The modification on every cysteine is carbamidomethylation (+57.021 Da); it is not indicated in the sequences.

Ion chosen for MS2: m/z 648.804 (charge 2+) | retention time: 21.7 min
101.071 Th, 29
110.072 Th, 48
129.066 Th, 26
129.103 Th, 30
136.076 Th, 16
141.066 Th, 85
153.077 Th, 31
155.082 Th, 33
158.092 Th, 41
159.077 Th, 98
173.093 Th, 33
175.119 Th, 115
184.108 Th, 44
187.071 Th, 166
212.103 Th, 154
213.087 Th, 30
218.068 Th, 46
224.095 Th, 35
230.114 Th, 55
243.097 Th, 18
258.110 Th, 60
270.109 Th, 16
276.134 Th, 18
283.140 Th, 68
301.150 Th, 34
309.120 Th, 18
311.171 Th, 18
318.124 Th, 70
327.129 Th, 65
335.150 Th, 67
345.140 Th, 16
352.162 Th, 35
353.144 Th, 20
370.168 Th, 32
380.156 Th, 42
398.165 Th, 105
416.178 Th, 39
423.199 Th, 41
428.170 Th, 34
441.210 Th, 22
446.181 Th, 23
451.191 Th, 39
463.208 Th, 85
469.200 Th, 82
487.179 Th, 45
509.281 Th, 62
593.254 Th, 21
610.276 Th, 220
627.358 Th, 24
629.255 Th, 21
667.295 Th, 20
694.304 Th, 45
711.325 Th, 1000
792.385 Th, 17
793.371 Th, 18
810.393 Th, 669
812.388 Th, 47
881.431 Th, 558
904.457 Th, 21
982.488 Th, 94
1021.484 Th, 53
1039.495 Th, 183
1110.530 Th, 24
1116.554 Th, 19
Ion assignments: 101.071 = immonium Q, 129.066 = internal AG, 155.082 = internal TA-18, 158.092 = y1-17, 159.077 = a2, 173.093 = internal TA, 175.119 = y1, 187.071 = b2, 230.114 = a3, 258.110 = b3, 276.134 = internal FQ, 301.150 = internal AGTA, 318.124 = y2-17, 335.150 = y2, 345.140 = internal DAGT, 398.165 = b5-18, 416.178 = b5, 446.181 = y3-17, 463.208 = y3, 469.200 = b6-18, 593.254 = y4-17, 610.276 = y4, 694.304 = y5-17, 711.325 = y5, 792.385 = y6-18, 793.371 = y6-17, 810.393 = y6, 881.431 = y7, 1021.484 = y9-18, 1039.495 = y9, 1110.530 = y10
Putative peptide: ADAGTAVTFQCR, high
PTMs: only the fixed ones
Intensity explained: 75%
Cleavages seen: 9 of 11
Precursor neutral mass: 1295.593 Da

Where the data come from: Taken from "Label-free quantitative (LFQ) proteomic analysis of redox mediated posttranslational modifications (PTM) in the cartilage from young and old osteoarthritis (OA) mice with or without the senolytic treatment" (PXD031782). In terms of species, the sample is from Mus musculus. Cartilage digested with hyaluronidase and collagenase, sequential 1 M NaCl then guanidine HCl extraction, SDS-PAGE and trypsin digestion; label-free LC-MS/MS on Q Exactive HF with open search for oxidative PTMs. The sample: strain: C57BL/6; material: knee joint cartilage; health: osteoarthritis (anterior cruciate ligament transection). Protease: trypsin. Analysis was carried out on Q Exactive HF.